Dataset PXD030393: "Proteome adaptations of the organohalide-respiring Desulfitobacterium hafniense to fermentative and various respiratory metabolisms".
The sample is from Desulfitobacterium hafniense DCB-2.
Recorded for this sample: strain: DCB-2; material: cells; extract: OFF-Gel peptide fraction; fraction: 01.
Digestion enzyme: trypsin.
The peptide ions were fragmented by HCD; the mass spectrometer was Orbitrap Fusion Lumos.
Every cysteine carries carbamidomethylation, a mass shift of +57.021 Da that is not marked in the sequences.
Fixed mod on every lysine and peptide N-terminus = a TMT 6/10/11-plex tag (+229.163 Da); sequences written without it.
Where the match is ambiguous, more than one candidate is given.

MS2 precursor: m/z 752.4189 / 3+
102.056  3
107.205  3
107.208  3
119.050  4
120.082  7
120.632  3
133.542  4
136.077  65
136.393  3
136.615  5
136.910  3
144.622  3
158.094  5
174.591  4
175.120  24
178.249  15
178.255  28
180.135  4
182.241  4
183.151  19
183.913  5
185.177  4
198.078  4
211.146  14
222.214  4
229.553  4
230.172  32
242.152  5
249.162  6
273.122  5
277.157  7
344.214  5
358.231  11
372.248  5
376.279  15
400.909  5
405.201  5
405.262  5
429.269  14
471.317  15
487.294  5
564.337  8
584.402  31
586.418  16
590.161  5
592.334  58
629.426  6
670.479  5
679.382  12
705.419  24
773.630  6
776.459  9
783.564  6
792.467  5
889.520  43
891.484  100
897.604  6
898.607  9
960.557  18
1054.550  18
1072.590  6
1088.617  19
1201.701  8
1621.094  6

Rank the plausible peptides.
1) AAGYLADYLQAPILYLDR, almost certain, 99%

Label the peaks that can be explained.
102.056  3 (unassigned)
107.205  3 (unassigned)
107.208  3 (unassigned)
119.050  4 (unassigned)
120.082  7 (unassigned)
120.632  3 (unassigned)
133.542  4 (unassigned)
136.077  65 (imm Y)
136.393  3 (unassigned)
136.615  5 (unassigned)
136.910  3 (unassigned)
144.622  3 (unassigned)
158.094  5 (y1-17)
174.591  4 (unassigned)
175.120  24 (y1)
178.249  15 (unassigned)
178.255  28 (unassigned)
180.135  4 (unassigned)
182.241  4 (unassigned)
183.151  19 (int(PI-28))
183.913  5 (unassigned)
185.177  4 (unassigned)
198.078  4 (unassigned)
211.146  14 (int(PI))
222.214  4 (unassigned)
229.553  4 (unassigned)
230.172  32 (whole tag)
242.152  5 (int(LQ))
249.162  6 (int(YL-28))
273.122  5 (y2-17)
277.157  7 (int(YL))
344.214  5 (unassigned)
358.231  11 (unassigned)
372.248  5 (b2)
376.279  15 (unassigned)
400.909  5 (unassigned)
405.201  5 (unassigned)
405.262  5 (unassigned)
429.269  14 (b3)
471.317  15 (unassigned)
487.294  5 (int(PILY))
564.337  8 (a4)
584.402  31 (unassigned)
586.418  16 (unassigned)
590.161  5 (unassigned)
592.334  58 (b4)
629.426  6 (unassigned)
670.479  5 (unassigned)
679.382  12 (y5)
705.419  24 (b5)
773.630  6 (unassigned)
776.459  9 (b6)
783.564  6 (unassigned)
792.467  5 (y6)
889.520  43 (y7)
891.484  100 (b7)
897.604  6 (unassigned)
898.607  9 (unassigned)
960.557  18 (y8)
1054.550  18 (b8)
1072.590  6 (unassigned)
1088.617  19 (y9)
1201.701  8 (y10)
1621.094  6 (unassigned)